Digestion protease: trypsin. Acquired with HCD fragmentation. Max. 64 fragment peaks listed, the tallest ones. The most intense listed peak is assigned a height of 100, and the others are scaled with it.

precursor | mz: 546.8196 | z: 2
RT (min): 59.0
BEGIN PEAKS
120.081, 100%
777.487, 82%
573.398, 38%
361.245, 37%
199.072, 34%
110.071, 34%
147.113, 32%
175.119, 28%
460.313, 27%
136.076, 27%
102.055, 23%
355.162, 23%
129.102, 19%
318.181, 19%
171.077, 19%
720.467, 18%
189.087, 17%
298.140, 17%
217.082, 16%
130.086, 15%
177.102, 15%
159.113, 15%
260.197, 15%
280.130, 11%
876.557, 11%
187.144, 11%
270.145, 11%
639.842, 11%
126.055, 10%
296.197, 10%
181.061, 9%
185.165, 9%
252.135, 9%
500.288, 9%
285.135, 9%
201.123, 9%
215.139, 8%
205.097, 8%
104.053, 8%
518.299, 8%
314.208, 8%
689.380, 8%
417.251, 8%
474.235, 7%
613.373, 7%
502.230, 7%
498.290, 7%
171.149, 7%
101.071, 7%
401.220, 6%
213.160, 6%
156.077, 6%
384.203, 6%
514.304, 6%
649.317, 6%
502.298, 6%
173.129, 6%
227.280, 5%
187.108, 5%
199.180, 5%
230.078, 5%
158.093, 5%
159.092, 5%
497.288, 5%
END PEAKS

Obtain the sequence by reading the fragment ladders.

Given a precursor m/z of 546.8196 and a charge of 2+, the neutral mass equals 1091.625 Da.

Starting from water plus a proton (19.018), the y series reads from the C-terminus:
y1 147.113: +128.095 = K
y2 260.197: +113.084 = L/I
y3 361.245: +101.048 = T
y4 460.313: +99.068 = V
y5 573.398: +113.085 = L/I
y6 720.467: +147.069 = F
y7 777.487: +57.020 = G
y8 876.557: +99.070 = V
Whole peptide (MH+) minus the last y ion: 216.07 = possibly C + L/I, or D + T, or E + S

Result: [216.07]VGFLVTLK, incomplete where a mass is shown. Each L may be isoleucine.

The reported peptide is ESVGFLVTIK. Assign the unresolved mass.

- ES: calculated 216.075, observed 216.07
Its calculated mass is 1091.623 Da, and the precursor gives 1091.625.

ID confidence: 99%
Peak identities: a1 at 102.055, imm. F at 120.081, y1-H2O at 129.102, y1-NH3 at 130.086, y1 at 147.113, internal SV-CO at 159.113, internal VT-CO at 173.129, internal GF-CO at 177.102, internal LV-CO at 185.165, internal SV at 187.108, internal TI-CO at 187.144, a2 at 189.087, b2-H2O at 199.072, internal VT at 201.123, internal GF at 205.097, internal LV at 213.160, internal TI at 215.139, b2 at 217.082, y2 at 260.197, internal LVT-H2O at 296.197, b3-H2O at 298.140, internal LVT at 314.208, internal GFL at 318.181, b4-H2O at 355.162, y3 at 361.245, internal VGFL at 417.251, y4 at 460.313, b5-H2O at 502.230, y5 at 573.398, y6 at 720.467, y7 at 777.487, y8 at 876.557